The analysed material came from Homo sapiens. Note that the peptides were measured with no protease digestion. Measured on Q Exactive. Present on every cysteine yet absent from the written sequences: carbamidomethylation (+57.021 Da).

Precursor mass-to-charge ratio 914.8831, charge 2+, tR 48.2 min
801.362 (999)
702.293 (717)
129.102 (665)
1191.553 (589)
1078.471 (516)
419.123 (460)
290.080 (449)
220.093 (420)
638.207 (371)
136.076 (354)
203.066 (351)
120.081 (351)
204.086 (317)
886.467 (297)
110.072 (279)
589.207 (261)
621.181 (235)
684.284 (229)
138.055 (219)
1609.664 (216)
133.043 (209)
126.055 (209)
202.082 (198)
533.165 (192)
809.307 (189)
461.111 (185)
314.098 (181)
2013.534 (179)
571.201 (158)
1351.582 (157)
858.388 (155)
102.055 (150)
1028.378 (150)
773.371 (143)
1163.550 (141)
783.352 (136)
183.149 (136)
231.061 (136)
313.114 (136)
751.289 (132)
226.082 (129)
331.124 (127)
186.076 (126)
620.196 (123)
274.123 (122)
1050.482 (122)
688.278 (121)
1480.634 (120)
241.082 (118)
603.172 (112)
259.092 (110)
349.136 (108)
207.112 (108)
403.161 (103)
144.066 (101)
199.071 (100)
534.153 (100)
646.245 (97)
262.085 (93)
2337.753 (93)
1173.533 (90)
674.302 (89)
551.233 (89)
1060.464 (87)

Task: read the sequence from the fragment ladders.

The precursor ion at m/z 914.8831 carries charge 2+, so its neutral mass is 1827.752 Da.

y ions in order from the C-terminus, measured from water plus a proton (19.018):
y2 220.093: +201.075 = a gap consistent with N + S
y3 349.136: +129.043 = E
y5 638.207: +289.071 = a gap consistent with C(+57.02) + E
y6 751.289: +113.082 = L/I
Mass difference, last y ion to MH+: 1077.47 = a stretch of undetermined residues

Stepping through the b ions from the N-terminus, beginning from a proton (1.007):
b2 231.061: +230.054 = a mass that would fit D + D
b4 461.111: +230.050 = a mass that would fit D + D
b5 589.207: +128.096 = K
b6 702.293: +113.086 = L/I
b7 801.362: +99.069 = V
b8 858.388: +57.026 = G
b10 1078.471: +220.083 = a gap consistent with G + Y
b11 1191.553: +113.082 = L/I
b12 1351.582: +160.029 = C(+57.02)
b13 1480.634: +129.052 = E
b14 1609.664: +129.030 = E
Remainder from the last b ion to MH+ minus water: 201.08 = a gap consistent with N + S

Reading, N- to C-terminus: <230.054><230.050>KLVG<220.083>LCEE<201.075> (unresolved stretches are given as masses). L stands for leucine or isoleucine, which have the same mass.

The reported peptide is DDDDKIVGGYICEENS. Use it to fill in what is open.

DD weighs 230.054, for the gap of 230.054.
DD weighs 230.054, for the gap of 230.050.
GY weighs 220.085, for the gap of 220.083.
NS weighs 201.075, for the gap of 201.075.
Total: 1827.747 Da calculated, 1827.752 Da from the precursor.

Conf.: near certain, 99%
Ions assigned: 102.055 [imm. E], 133.043 [imm. C(cam)], 136.076 [imm. Y], 202.082 [y2-H2O], 203.066 [a2], 220.093 [y2], 231.061 [b2], 241.082 [internal EE-H2O], 259.092 [internal EE], 262.085 [internal CE-CO], 274.123 [internal IC], 290.080 [internal CE], 331.124 [y3-H2O], 349.136 [y3], 403.161 [internal ICE], 419.123 [internal CEE], 461.111 [b4], 533.165 [internal CEEN], 571.201 [b5-H2O], 589.207 [b5], 620.196 [y5-H2O], 621.181 [y5-NH3], 638.207 [y5], 674.302 [a6], 684.284 [b6-H2O], 702.293 [b6], 751.289 [y6], 773.371 [a7], 783.352 [b7-H2O], 801.362 [b7], 858.388 [b8], 1060.464 [b10-H2O], 1078.471 [b10], 1163.550 [a11], 1173.533 [b11-H2O], 1191.553 [b11], 1351.582 [b12], 1480.634 [b13], 1609.664 [b14]